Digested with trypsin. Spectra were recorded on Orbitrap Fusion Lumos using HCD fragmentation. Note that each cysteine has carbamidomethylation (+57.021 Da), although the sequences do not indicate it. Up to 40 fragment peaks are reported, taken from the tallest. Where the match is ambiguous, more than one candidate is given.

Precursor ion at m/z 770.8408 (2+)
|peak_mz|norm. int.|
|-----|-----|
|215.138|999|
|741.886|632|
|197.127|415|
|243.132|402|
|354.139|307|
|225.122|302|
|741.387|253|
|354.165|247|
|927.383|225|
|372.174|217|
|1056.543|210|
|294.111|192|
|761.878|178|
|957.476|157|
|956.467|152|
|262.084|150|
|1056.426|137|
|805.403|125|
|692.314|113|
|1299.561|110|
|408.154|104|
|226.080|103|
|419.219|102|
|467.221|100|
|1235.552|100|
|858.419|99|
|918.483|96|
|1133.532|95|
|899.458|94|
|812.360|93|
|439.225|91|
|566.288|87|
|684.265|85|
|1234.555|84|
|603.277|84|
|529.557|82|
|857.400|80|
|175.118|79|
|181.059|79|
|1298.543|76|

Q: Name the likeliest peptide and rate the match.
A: EIELEDKFENM[Oxidation]GA
How sure: very high, 99%

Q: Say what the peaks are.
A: a2 (215.14) | b2-H2O (225.12) | b2 (243.13) | NM[Oxidation] internal (262.08) | y3 (294.11) | b3-H2O (354.17) | b3 (372.17) | y4 (408.15) | y6 (684.27) | y7 (812.36) | y8 (927.38) | y9 (1056.43) | b9 (1133.53) | y11-CH4SO (1234.56) | y11-CH4SO isotope (1235.55) | y11 (1298.54)

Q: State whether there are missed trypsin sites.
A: 1, namely after K7.

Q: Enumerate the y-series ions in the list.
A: y3, y4, y6, y7, y8, y9 and y11.